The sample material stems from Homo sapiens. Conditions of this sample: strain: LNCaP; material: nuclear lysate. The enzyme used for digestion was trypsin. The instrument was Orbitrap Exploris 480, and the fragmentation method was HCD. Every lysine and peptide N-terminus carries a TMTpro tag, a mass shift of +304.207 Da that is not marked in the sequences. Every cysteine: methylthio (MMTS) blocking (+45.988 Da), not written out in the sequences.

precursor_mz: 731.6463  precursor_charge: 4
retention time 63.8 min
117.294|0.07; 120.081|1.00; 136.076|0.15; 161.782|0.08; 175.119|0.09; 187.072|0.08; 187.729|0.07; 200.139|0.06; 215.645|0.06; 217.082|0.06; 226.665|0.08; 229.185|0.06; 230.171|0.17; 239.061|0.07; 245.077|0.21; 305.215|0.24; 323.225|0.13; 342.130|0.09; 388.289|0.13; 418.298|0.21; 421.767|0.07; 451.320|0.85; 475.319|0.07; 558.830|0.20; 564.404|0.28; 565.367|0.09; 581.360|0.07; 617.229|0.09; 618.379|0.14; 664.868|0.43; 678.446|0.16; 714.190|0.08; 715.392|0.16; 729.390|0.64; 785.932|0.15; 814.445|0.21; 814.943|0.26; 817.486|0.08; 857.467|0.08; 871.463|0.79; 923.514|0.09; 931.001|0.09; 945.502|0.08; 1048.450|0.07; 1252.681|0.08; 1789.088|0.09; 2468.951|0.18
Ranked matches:
* YLPRPANPDEIGNFIDENLK [98%]
Modified residues: only the fixed ones | Chemical formula: C120[13C]14H209N29[15N]4O39 | Calculated monoisotopic mass: 2922.5737 Da | Share of listed intensity explained: 67% | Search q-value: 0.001 | Taxon: Homo sapiens | Neutral mass: 2922.556 Da | Order not fixed by the main ion series: Y1-L2, P3-N7, P8-D9, F14-E17
Fragment assignments:
m/z 120.081: imm F
m/z 136.076: imm Y
m/z 217.082: int DE-CO
m/z 245.077: int DE
m/z 305.215: whole tag
m/z 342.130: int PDE
m/z 451.320: y1
m/z 558.830: b7^2
m/z 564.404: y2
m/z 581.360: b2
m/z 664.868: b9^2
m/z 678.446: y3
m/z 729.390: b10^2
m/z 785.932: b11^2
m/z 814.445: b12^2
m/z 814.943: b12^2 iso1
m/z 817.486: b4-NH3
m/z 871.463: b13^2